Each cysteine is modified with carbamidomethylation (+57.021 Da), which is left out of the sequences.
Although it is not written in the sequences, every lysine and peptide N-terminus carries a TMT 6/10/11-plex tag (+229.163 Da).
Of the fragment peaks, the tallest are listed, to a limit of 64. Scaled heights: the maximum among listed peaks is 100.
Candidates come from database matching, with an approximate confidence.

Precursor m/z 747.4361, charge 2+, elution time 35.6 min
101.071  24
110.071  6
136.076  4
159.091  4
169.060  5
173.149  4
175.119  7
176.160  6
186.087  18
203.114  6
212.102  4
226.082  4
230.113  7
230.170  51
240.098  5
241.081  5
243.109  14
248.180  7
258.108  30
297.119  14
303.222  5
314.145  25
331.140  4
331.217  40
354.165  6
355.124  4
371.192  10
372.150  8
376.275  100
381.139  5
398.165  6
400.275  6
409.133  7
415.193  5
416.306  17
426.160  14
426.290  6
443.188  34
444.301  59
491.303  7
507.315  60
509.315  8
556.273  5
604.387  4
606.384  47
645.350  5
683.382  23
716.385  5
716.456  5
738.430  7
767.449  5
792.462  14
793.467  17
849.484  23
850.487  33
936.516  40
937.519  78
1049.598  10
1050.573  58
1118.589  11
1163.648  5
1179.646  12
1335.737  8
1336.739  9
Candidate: TIPGEYLDK
ID confidence: near certain, 99%
Alternative assignments: none
Calculated mass: 1492.8543 Da
Precursor error: +2.2 ppm
Explained intensity: 35%
Cleavages seen: 6 of 8
From protein: S-adenosylmethionine synthase (metK, A0A6P1ZJX8)
Location: 215-223
Organism: Oceanidesulfovibrio marinus
Measured neutral mass: 1492.858 Da
Residues whose order the peaks leave open: P3-E5
Explained peaks:
376.275: y1
444.301: b2
1050.573: y7
230.170: whole tag
331.217: b1
416.306: a2
1118.589: b8
738.430: precursor-H2O^2+
491.303: y2
426.290: b2-H2O
303.222: a1
1163.648: y8
767.449: y4
136.076: imm Y
604.387: y3

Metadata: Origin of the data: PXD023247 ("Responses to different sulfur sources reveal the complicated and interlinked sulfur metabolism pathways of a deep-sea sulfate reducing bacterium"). In terms of species, the sample is from Oceanidesulfovibrio marinus. The proteins underwent trypsin digestion. The spectra come from Q Exactive Plus, and fragmentation was by HCD.